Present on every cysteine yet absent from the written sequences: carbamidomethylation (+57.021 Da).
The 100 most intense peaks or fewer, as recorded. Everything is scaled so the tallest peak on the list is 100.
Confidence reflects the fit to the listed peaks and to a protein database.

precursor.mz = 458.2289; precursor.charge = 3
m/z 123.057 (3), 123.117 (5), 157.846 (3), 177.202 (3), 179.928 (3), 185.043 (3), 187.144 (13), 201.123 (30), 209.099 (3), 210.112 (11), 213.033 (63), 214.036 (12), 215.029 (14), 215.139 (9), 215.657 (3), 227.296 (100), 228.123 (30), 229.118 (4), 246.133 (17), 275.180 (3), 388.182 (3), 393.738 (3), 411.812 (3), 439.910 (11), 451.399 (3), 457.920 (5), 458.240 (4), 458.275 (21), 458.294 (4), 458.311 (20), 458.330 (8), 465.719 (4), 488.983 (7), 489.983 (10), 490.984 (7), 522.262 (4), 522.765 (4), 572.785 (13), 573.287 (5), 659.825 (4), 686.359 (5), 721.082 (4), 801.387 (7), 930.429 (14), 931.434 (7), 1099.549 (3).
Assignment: DLTLEDYGRYK [probable]
Mass error: -1.6 ppm
Backbone bonds with an ion: 5 of 10
Organism: Homo sapiens
Neutral mass: 1371.665 Da
Peptide ends: one end was not made by the enzyme
Order not shown by the fragments: D1-L2, Y7-K11
Interpreted peaks:
- 201.123: a2
- 229.118: b2
- 465.719: y7^2+
- 522.262: y8^2+
- 522.765: y8^2+ isotope
- 572.785: y9^2+
- 573.287: y9^2+ isotope
- 686.359: y5
- 801.387: y6
- 930.429: y7
- 931.434: y7 isotope

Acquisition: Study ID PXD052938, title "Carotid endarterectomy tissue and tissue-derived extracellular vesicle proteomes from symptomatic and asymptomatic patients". Source organism: Homo sapiens. The digest was prepared with trypsin. The fragmentation method was HCD, and the measurements were made on Orbitrap Exploris 480.